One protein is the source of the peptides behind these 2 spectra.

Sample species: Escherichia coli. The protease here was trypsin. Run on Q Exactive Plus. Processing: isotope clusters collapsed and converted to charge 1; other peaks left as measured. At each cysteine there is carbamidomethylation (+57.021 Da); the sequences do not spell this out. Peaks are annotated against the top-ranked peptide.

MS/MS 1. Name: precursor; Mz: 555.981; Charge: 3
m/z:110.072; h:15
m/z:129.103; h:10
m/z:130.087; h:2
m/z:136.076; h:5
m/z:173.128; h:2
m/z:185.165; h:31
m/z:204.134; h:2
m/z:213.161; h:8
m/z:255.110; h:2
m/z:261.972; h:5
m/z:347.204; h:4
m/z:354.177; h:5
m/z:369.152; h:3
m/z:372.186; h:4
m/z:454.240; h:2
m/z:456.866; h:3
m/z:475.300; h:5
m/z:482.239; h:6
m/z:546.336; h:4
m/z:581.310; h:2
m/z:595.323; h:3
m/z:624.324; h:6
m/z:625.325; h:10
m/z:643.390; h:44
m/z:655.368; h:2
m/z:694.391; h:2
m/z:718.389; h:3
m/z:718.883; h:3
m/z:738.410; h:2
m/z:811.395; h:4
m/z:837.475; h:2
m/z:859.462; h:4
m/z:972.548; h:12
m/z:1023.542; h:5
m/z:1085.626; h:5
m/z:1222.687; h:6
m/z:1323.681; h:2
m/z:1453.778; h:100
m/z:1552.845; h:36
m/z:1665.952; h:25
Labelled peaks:
m/z 347.204: y3 +TAR
m/z 475.300: y4 +K
m/z 546.336: y5 +A
m/z 643.390: y6 +P
m/z 859.462: y8 +TD
m/z 972.548: y9 +L
m/z 1085.626: y10 +L
m/z 1222.687: y11 +H
m/z 655.368: y12++ +S
m/z 1453.778: y14 +GS
m/z 1552.845: y15 +V
m/z 213.161: b2 +LV
m/z 581.310: b6
m/z 694.391: b7 +L
m/z 1023.542: b10 +LTD
m/z 718.389: y14-H2O++
m/z 718.883: y14-NH3++
m/z 185.165: a2
m/z 369.152: GSSH internal
m/z 110.072: H immonium
Peptide matches:
1) LVGSSHLLTDPAKTAR (99%)

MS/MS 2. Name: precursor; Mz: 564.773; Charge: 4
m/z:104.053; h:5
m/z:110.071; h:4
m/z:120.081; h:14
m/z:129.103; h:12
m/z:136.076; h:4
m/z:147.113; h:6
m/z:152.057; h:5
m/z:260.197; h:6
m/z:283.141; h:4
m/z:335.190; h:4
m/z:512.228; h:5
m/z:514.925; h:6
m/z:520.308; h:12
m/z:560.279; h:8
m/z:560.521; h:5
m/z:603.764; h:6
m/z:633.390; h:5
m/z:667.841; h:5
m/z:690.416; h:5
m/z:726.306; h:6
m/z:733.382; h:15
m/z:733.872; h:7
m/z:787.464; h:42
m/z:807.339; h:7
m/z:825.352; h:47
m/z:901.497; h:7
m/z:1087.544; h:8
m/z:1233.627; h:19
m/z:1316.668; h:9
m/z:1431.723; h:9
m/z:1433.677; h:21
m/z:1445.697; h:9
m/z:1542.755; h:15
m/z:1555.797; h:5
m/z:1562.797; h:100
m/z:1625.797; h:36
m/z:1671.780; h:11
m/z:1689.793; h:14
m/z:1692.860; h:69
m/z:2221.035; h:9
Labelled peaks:
m/z 147.113: y1 +K
m/z 335.190: y3 +TS
m/z 520.308: y5 +GK
m/z 633.390: y6 +I
m/z 690.416: y7 +G
m/z 787.464: y8 +P
m/z 901.497: y9 +N
m/z 1233.627: y12 +NSM
m/z 667.841: y13++ +T
m/z 1431.723: y14 +P
m/z 825.352: b6
m/z 512.228: b8++ +PT
m/z 129.103: y1-H2O
m/z 1316.668: y13-H2O
m/z 807.339: b6-H2O
m/z 603.764: b10-H2O++
m/z 726.306: b12-H2O++
m/z 283.141: a2
m/z 560.521: precursor-NH3++++
m/z 104.053: M immonium
m/z 120.081: F immonium
m/z 136.076: Y immonium
Peptide matches:
1) FYRENDPTNSMNPGIGKTSK (99%)

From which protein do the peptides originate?
Quinone-dependent D-lactate dehydrogenase (dld, P06149).

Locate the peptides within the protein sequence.
LVGSSHLLTDPAKTAR (19-34), FYRENDPTNSMNPGIGKTSK (544-563).

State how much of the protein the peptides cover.
Residues covered: 36; residues in the protein: 571; coverage: 6%.